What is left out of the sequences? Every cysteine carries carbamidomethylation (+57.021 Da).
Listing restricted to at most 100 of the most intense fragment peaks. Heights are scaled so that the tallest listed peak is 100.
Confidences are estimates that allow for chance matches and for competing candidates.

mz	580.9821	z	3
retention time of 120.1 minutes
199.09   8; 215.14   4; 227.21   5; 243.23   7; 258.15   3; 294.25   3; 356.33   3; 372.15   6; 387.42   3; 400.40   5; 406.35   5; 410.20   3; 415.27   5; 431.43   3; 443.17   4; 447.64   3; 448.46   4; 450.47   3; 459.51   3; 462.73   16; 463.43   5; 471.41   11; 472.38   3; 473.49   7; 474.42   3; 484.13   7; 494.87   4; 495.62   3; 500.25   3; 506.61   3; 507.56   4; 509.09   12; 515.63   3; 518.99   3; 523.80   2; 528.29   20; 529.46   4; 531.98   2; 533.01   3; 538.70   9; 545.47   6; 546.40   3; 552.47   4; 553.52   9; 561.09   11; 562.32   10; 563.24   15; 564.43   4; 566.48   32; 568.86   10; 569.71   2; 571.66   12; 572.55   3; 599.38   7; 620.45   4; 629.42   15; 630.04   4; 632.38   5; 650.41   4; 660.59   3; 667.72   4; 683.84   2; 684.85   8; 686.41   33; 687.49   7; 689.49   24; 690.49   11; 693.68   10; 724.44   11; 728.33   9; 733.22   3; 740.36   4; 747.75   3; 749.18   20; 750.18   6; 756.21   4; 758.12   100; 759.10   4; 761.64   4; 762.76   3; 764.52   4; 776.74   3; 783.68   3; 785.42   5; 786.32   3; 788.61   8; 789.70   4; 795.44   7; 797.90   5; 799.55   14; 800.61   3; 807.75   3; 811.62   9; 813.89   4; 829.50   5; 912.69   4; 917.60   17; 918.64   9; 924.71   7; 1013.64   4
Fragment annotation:
- a2+, 199.09
- b2+, 227.21
- y2+, 294.25
- b3+, 356.33
- y12+++ or b8-H2O++, 462.73
- y4+, 528.29
- y4+ M+1, 529.46
- y14+++, 538.70
- b5-H2O+ or b10-H2O++, 563.24
- b10++ or y10-H2O++, 571.66
- y5+, 599.38
- y11++, 629.42
- y6+, 686.41
- y6+ M+1, 687.49
- y12++, 693.68
- b13++, 724.44
- b6+, 728.33
- y13++, 758.12
- y7+, 799.55
- y7+ M+1, 800.61
- b7+, 829.50
- y8+, 912.69
- y9+, 1013.64
ID: (+26)-TVEQPFTILSAPHFK - very likely, 85%
Modifications: an acetaldehyde adduct on the N-terminus | Precursor error: -0.1 ppm | Bonds covered: 11 of 14 | Protein's organism: Bacillus subtilis | Precursor neutral mass: 1739.924 Da

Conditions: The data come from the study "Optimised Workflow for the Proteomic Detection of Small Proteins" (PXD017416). Sample origin: Bacillus subtilis subsp. subtilis str. 168. Digestion protease: trypsin. Fragmented using CID. Fragment m/z values are accurate only to about 0.5.